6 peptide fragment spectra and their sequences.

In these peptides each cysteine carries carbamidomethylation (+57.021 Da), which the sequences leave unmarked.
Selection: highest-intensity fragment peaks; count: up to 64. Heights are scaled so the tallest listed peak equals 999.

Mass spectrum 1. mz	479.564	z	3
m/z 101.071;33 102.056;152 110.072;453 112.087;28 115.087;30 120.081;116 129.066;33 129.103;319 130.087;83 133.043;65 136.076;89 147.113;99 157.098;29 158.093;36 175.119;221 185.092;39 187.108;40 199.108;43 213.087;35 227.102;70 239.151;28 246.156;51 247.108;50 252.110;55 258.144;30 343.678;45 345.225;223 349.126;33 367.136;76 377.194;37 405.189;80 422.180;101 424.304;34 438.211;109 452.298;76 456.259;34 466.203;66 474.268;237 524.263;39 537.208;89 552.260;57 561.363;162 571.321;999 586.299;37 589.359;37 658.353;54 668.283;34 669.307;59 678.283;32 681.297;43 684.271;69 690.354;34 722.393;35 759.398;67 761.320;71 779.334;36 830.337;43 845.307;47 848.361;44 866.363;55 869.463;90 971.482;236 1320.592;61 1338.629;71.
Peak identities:
102.056  E immonium
110.072  H immonium
112.087  R-NH3 immonium
157.098  SP-CO internal
158.093  y1-NH3
175.119  y1
185.092  SP internal
187.108  a2
199.108  PE-CO internal
213.087  PD internal
227.102  PE internal
246.156  y2
252.110  NH internal
345.225  y3
367.136  DNH internal
438.211  a4
456.259  y4-H2O
466.203  b4
474.268  y4
571.321  y5
658.353  y6
669.307  y12(2+)
678.283  b6
759.398  y7
761.320  b7-H2O
779.334  b7
848.361  b8-H2O
866.363  b8
971.482  y9
1320.592  y12-NH3
Leading candidate: VDNHPDTSPEVAR
Est. probability: 99%
Runners-up: none in contention
Matched intensity: 62%
From protein: Uncharacterized protein (Tb09.211.0690, Q38E88)

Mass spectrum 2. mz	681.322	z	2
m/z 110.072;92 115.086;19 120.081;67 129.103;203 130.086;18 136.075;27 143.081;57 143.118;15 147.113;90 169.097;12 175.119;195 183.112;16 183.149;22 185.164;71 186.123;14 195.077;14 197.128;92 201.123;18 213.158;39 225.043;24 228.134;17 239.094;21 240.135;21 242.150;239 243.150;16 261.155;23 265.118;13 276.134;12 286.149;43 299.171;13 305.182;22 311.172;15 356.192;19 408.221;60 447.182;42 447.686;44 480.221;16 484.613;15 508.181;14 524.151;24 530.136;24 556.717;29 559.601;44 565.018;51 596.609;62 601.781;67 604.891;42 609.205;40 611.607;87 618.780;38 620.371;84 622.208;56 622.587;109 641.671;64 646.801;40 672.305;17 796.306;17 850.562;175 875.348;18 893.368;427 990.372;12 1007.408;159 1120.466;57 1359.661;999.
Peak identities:
115.086  a2
129.103  y1-H2O
130.086  y1-NH3
143.081  b2
147.113  y1
242.150  b3
305.182  y3
447.182  y8(2+)
447.686  y8(2+) M+1
601.781  y11-NH3(2+)
672.305  p-H2O(2+)
796.306  y7
875.348  y8-H2O
893.368  y8
990.372  y9-NH3
1007.408  y9
Leading candidate: AAVINPECSDGTK
Est. probability: 99%
Runners-up: none in contention
Matched intensity: 32%
From protein: RNA-binding protein NOB1 (Tb11.01.2630, Q383J3)

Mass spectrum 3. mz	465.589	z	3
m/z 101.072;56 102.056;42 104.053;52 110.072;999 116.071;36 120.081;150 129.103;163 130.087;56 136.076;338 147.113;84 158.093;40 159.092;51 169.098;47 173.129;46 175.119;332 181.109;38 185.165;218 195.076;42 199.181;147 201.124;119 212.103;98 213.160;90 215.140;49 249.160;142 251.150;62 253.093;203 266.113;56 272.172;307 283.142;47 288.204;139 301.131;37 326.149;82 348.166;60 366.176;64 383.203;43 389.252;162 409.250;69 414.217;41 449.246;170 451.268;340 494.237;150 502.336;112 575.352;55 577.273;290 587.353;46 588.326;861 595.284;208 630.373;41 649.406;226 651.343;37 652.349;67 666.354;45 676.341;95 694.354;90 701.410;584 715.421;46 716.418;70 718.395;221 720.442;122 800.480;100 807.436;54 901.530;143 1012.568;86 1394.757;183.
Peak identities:
101.072  Q immonium
110.072  H immonium
136.076  Y immonium
158.093  y1-NH3
173.129  TV-CO internal
175.119  y1
185.165  VL-CO internal
201.124  TV internal
213.160  VL internal
251.150  LH internal
253.093  b2
288.204  y2
301.131  HY internal
348.166  b3-H2O
366.176  b3
414.217  LHY internal
451.268  y3
494.237  b4
577.273  b5-H2O
588.326  y4
595.284  b5
666.354  a6
676.341  b6-H2O
694.354  b6
701.410  y5
800.480  y6
807.436  b7
901.530  y7
1012.568  y8-NH3
1394.757  p
Leading candidate: HDLQTVLHYIR
Est. probability: 99%
Runners-up: none in contention
Matched intensity: 66%
From protein: Uncharacterized protein (Tb07.22O10.840, Q57XL0)

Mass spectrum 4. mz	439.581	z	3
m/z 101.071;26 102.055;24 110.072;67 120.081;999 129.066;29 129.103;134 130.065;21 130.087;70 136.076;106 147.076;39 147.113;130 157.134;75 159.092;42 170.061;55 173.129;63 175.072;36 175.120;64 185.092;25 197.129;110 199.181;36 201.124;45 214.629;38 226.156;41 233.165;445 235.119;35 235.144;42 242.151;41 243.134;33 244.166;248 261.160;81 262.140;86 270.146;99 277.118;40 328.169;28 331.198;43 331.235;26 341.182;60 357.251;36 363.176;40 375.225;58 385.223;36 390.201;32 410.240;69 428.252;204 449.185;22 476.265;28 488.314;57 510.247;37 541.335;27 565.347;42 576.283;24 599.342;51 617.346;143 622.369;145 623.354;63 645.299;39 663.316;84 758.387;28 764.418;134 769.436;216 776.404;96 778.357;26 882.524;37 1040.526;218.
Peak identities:
110.072  H immonium
120.081  F immonium
129.103  y1-H2O
130.087  y1-NH3
147.076  SS-CO internal
147.113  y1
173.129  LS-CO internal
175.072  SS internal
201.124  LS internal
233.165  a2
235.119  PH internal
261.160  b2
331.235  y3
363.176  GPHA internal
385.223  y7(2+)
565.347  y5
622.369  y6
769.436  y7
882.524  y8
Leading candidate: FLSSLFGPHALK
Est. probability: 90%
Runners-up: none in contention
Matched intensity: 48%
From protein: Uncharacterized protein (Tb07.10C21.290, Q582I5)

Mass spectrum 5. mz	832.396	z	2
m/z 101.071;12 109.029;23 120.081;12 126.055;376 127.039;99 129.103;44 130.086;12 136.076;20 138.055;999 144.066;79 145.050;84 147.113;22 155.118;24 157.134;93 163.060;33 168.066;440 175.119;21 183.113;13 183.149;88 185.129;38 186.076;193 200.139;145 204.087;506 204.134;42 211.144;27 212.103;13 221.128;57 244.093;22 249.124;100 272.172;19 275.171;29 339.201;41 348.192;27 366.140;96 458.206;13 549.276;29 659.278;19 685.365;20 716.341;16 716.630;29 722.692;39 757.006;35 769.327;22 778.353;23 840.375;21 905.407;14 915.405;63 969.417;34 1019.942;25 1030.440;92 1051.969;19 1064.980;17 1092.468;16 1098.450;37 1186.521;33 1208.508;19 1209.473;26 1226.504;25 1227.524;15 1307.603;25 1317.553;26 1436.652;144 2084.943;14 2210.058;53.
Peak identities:
101.071  Q immonium
129.103  y1-H2O
130.086  y1-NH3
136.076  Y immonium
147.113  y1
200.139  a2
204.134  y2
769.327  y7
840.375  y8
969.417  y9
1098.450  y10
1208.508  y11-H2O
1209.473  y11-NH3
1226.504  y11
1436.652  y13
Leading candidate: NIPIQEEADASYEGK
Est. probability: 90%
Runners-up: none in contention
Matched intensity: 13%
From protein: ATP-dependent DEAD/H RNA helicase, putative (Tb03.48O8.220, Q582X2)

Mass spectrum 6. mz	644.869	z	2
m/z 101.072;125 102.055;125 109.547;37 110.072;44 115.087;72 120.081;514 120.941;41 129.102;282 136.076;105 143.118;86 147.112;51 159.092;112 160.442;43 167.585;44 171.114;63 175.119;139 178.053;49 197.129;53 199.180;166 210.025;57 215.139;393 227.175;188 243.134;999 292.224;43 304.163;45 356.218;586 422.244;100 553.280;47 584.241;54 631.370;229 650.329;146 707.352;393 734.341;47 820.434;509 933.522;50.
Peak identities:
102.055  E immonium
120.081  F immonium
129.102  y1-H2O
143.118  IG-CO internal
147.112  y1
171.114  IG internal
199.180  LI-CO internal
215.139  a2
227.175  LI internal
243.134  b2
356.218  b3
422.244  y4
553.280  y5
650.329  y6
707.352  y7
820.434  y8
933.522  y9
Leading candidate: IELIIGPMFAGK
Est. probability: 99%
Runners-up: none in contention
Matched intensity: 78%
From protein: thymidine kinase (Tb10.70.7270, Q38CF2)

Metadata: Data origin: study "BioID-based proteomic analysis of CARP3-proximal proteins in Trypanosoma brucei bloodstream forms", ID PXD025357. Taxon: Trypanosoma brucei. Proteins were proteolysed with trypsin. Source instrument: Q Exactive. Note that fragments of known charge are reported as if singly charged.